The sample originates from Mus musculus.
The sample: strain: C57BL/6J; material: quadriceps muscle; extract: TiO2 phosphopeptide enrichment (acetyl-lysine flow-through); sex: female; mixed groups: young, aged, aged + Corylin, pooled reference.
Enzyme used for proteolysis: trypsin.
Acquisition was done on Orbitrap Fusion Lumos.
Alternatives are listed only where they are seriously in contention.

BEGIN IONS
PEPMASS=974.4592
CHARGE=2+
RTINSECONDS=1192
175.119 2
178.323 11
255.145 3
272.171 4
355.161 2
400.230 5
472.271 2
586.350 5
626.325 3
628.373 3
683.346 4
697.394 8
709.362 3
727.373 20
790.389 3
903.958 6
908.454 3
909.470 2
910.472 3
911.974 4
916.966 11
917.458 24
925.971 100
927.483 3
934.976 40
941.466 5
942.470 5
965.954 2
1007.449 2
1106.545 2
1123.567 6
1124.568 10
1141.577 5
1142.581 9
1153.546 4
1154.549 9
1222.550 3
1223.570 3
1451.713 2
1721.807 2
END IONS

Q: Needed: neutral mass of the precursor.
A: In daltons, 1946.904, from (m/z − 1.00728) × 2.

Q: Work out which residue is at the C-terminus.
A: The residue is arginine (R).

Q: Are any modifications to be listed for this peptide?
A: Yes. To be listed: a TMT 6/10/11-plex tag on the N-terminus and phosphorylation on S5.

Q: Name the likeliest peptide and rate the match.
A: (+229.16)-GGQRS(+79.97)PDVDTPEQPR (0.99)

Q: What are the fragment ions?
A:
  175.119 y1+
  255.145 y2-NH3+
  272.171 y2+
  355.161 internal-PEQ
  400.230 y3+
  472.271 b3+
  626.325 y5+
  628.373 b4+
  697.394 b5-H3PO4+
  709.362 y6-H2O+
  727.373 y6+
  909.470 b7-H3PO4+
  941.466 y8+
  942.470 y8+ M+1
  965.954 precursor-NH3++
  1007.449 b7+
  1123.567 b9-H3PO4+
  1153.546 y10+

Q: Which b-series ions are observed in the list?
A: b3, b4 and b7.